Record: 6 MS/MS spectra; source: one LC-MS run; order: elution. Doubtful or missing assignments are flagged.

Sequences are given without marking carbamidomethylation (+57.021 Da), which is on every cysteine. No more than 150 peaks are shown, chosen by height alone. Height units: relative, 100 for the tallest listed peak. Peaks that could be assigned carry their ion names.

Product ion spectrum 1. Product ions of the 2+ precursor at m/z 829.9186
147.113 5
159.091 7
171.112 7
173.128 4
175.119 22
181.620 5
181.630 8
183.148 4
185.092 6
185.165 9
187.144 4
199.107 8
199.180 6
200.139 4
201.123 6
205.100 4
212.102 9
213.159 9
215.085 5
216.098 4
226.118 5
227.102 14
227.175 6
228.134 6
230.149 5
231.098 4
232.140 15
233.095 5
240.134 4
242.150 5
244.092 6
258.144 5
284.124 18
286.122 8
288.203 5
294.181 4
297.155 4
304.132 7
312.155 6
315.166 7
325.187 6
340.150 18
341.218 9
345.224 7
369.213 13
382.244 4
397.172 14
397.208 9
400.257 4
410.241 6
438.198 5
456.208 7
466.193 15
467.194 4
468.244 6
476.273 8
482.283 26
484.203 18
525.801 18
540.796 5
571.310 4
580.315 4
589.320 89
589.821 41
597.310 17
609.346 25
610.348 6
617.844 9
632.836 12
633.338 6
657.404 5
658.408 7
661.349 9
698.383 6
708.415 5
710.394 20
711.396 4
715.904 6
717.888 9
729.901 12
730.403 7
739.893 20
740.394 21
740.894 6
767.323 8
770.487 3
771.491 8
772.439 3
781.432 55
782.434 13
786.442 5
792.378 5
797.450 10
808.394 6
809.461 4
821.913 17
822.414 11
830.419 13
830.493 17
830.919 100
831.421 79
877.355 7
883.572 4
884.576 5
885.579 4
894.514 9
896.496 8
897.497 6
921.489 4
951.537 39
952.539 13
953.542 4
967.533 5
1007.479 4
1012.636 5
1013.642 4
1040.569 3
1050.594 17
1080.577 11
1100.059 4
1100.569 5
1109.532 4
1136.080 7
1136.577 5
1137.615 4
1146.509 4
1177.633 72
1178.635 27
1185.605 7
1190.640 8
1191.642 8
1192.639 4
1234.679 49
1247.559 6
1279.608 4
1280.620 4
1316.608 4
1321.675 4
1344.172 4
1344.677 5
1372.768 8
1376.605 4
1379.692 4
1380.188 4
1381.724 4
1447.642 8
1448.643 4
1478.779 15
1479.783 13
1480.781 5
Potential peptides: not identified
Neutral mass: 1657.823 Da

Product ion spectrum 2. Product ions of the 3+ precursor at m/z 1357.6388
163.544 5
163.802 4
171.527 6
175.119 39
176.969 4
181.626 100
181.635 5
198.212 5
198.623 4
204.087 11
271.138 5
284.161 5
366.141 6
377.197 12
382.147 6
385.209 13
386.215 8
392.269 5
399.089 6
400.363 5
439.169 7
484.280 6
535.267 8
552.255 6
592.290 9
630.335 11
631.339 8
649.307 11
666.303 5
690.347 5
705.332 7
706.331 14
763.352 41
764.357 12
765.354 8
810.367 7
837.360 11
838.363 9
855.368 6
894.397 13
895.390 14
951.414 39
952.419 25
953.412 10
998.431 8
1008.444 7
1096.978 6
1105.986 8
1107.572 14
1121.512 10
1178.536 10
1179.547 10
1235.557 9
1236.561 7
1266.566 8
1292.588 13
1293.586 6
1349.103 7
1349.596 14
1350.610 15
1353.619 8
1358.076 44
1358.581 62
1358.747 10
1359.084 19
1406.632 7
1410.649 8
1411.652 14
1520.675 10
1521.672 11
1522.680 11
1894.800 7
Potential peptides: no confident match
Neutral mass: 4069.895 Da

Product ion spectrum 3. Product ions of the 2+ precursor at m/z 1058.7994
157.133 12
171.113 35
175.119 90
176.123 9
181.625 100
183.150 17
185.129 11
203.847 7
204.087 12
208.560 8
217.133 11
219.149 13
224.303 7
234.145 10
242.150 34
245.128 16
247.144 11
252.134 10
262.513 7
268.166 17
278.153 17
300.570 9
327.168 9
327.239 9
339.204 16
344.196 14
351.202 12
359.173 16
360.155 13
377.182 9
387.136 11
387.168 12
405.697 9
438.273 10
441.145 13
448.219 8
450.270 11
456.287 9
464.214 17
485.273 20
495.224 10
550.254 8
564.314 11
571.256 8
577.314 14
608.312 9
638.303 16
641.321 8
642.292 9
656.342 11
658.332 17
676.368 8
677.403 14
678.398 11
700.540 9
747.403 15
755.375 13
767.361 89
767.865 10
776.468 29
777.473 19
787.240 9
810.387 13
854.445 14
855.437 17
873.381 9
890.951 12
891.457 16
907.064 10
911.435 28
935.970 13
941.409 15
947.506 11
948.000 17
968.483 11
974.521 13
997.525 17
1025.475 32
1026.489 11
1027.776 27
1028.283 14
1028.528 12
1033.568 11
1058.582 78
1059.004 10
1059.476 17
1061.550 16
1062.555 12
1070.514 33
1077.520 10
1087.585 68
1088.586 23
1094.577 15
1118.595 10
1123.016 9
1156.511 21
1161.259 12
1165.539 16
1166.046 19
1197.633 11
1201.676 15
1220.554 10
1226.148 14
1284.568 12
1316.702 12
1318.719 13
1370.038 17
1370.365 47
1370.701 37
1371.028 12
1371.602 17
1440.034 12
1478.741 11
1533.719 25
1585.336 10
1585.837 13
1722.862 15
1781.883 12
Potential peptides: none found
Neutral mass: 2115.584 Da

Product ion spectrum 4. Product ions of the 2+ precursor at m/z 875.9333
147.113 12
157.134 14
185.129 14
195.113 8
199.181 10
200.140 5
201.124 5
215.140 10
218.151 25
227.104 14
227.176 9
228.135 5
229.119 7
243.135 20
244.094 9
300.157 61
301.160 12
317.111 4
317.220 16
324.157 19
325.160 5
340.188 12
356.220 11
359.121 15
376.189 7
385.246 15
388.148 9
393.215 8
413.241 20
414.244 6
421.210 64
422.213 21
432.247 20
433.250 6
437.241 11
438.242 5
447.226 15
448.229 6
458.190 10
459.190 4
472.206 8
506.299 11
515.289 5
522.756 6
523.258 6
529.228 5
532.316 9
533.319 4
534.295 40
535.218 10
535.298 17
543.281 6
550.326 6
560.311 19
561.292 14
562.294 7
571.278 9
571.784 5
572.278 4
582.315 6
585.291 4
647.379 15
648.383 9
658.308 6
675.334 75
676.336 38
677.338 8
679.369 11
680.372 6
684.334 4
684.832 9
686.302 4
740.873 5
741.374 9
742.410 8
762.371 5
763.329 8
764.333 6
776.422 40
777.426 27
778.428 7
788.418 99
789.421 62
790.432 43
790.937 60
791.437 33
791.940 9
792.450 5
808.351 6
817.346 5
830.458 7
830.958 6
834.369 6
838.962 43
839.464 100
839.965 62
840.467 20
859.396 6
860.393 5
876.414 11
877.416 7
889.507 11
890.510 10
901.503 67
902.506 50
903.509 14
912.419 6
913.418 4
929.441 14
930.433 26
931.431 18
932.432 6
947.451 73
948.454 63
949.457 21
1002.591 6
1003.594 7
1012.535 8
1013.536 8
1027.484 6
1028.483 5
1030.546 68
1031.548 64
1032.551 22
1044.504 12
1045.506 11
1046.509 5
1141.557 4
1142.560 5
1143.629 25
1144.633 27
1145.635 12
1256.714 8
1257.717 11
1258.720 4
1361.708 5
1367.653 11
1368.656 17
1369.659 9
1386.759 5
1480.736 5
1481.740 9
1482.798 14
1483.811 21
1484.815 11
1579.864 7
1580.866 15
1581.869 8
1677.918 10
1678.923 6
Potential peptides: no confident match
Neutral mass: 1749.852 Da

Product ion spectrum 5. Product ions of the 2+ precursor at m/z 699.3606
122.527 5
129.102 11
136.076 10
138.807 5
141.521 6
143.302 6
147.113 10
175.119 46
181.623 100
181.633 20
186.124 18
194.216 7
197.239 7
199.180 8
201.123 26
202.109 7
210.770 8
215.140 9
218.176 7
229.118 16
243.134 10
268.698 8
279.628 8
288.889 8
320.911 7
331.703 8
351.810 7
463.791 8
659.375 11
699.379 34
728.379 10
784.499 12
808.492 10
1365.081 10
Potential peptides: unidentified
Neutral mass: 1396.707 Da

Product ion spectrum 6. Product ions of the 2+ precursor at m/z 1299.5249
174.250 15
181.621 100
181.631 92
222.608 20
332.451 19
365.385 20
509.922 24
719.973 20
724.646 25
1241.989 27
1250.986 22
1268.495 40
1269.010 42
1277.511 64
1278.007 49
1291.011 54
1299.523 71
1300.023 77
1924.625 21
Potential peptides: no peptide assigned
Neutral mass: 2597.035 Da

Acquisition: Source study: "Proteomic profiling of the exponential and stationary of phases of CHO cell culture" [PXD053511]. Species of origin: Cricetulus griseus. Digested with trypsin. Setup: Orbitrap Eclipse, HCD.